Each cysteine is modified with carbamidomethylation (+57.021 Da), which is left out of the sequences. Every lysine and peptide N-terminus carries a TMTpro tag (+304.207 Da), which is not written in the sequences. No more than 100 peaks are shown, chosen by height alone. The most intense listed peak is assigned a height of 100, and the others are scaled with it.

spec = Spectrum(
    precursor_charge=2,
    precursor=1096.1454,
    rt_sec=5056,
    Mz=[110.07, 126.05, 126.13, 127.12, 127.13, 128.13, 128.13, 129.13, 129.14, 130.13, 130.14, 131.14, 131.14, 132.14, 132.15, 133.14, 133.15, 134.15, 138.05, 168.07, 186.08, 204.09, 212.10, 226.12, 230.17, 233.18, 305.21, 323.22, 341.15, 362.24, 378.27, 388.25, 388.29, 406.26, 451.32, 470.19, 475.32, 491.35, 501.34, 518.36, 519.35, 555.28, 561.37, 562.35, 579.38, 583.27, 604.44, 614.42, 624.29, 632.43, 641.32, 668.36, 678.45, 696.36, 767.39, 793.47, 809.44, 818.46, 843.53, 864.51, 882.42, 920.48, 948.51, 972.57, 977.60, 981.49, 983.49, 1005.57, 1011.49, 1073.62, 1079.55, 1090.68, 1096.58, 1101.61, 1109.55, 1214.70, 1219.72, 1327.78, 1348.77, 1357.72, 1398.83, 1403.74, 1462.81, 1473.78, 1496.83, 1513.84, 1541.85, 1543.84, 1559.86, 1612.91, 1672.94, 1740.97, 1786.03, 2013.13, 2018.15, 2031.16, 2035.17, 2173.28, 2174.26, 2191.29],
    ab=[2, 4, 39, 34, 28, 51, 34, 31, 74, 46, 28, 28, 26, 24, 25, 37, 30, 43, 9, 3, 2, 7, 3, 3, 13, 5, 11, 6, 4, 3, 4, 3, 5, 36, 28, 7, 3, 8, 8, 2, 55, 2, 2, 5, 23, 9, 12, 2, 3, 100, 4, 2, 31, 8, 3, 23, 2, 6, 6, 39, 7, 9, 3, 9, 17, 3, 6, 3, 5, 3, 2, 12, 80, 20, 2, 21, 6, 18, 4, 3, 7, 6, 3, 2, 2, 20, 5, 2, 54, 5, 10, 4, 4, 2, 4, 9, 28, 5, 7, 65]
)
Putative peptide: TILPNEELIADVQK (high, 99%)
Modified residues: only the fixed ones
Formula: C86[13C]14H169N19[15N]4O30
Calculated mass: 2190.2757 Da
Share of listed intensity explained: 82%
Bond coverage: 13 of 13
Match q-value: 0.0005
Cleavage: one end was not made by the enzyme
Stretches of unproven order: none
Labelled peaks: reporter (126.13), reporter (127.12), reporter (127.13), reporter (128.13), reporter (128.13), reporter (129.13), reporter (129.14), reporter (130.13), reporter (130.14), reporter (131.14), reporter (131.14), reporter (132.14), reporter (132.15), reporter (133.14), reporter (133.15), reporter (134.15), internal PN (212.10), intact tag (305.21), internal PNE (341.15), a1 (378.27), b1 (406.26), y1 (451.32), internal PNEE (470.19), a2 (491.35), b2-H2O (501.34), b2 (519.35), y2-H2O (561.37), y2-NH3 (562.35), y2 (579.38), internal PNEEL (583.27), a3 (604.44), b3-H2O (614.42), b3 (632.43), y3 (678.45), internal PNEELI (696.36), y4 (793.47), b5 (843.53), y5 (864.51), b6 (972.57), y6 (977.60), y7 (1090.68), b7 (1101.61), b8 (1214.70), y8 (1219.72), b9 (1327.78), y9 (1348.77), b10 (1398.83), y10 (1462.81), b11-NH3 (1496.83), b11 (1513.84), y11-H2O (1541.85), y11 (1559.86), b12 (1612.91), y12 (1672.94), b13 (1740.97), y13 (1786.03), precursor (2191.29)

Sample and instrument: The sample was prepared from Rattus norvegicus. Conditions of this sample: material: hippocampus; time: young adult (8 weeks old at start); tmt mix: ethanol gavage and water gavage rats; fraction: 24. Digested with trypsin. The peptides were measured on Q Exactive HF.